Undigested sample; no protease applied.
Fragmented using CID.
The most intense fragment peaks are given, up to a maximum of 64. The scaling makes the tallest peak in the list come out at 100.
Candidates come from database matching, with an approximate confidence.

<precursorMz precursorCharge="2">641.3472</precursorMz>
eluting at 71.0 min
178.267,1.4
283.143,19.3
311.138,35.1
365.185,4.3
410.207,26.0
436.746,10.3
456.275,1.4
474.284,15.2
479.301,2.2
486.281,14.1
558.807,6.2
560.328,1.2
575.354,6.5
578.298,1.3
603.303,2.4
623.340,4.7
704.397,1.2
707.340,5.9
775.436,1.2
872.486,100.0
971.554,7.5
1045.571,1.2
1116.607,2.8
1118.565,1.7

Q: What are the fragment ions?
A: {"a2": 283.143, "b2": 311.138, "b3": 410.207, "y8^2+": 436.746, "y9^2+": 486.281, "b10^2+": 558.807, "y5": 575.354, "b5": 578.298, "y6": 704.397, "b6": 707.340, "y7": 775.436, "y8": 872.486, "y9": 971.554, "b9": 1045.571, "b10": 1116.607}

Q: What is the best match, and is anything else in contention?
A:
1. FYVPAEPKLAF (confident)